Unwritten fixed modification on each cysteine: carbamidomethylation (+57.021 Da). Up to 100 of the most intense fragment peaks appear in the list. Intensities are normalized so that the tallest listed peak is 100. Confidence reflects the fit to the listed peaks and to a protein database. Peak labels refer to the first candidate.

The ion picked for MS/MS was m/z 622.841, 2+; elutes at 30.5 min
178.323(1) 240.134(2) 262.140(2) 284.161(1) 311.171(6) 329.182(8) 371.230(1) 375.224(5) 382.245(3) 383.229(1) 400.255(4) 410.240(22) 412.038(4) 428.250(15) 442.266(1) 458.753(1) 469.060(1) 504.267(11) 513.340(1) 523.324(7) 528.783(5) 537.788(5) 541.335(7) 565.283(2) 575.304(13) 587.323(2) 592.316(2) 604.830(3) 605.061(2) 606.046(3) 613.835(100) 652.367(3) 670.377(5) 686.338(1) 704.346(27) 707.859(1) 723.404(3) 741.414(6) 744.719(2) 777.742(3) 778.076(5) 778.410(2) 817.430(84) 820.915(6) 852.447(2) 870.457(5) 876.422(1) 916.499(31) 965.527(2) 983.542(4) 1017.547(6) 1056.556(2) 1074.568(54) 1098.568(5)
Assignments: {"262.140": "y(2)+", "375.224": "y(3)+", "504.267": "y(4)+", "575.304": "y(5)+", "704.346": "y(6)+", "817.430": "y(7)+", "916.499": "y(8)+", "458.753": "y(8)++", "1017.547": "y(9)+", "1074.568": "y(10)+", "537.788": "y(10)++", "587.323": "y(11)++", "329.182": "b(4)+", "428.250": "b(5)+", "541.335": "b(6)+", "670.377": "b(7)+", "741.414": "b(8)+", "870.457": "b(9)+", "983.542": "b(10)+", "1098.568": "b(11)+", "686.338": "y(6)-H2O+", "1056.556": "y(10)-H2O+", "528.783": "y(10)-H2O++", "311.171": "b(4)-H2O+", "410.240": "b(5)-H2O+", "523.324": "b(6)-H2O+", "652.367": "b(7)-H2O+", "723.404": "b(8)-H2O+", "852.447": "b(9)-H2O+", "965.527": "b(10)-H2O+", "400.255": "a(5)+", "513.340": "a(6)+", "613.835": "parent-H2O++", "371.230": "int. GTVI"}
Matches:
1. AVGTVIEAELDK, secure, 99%
Matched intensity: 91% | Cleavages seen: 11 of 11 | Protein: Translation initiation factor IF-2 (infB, P65133) | Position in protein: 383-394 | Precursor neutral mass: 1243.667 Da

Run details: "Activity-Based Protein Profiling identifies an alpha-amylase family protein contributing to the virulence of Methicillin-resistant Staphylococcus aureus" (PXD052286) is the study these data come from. The sample originates from Staphylococcus aureus. The proteins were cleaved with trypsin. Precursors were fragmented using CID; instrument: LTQ Orbitrap.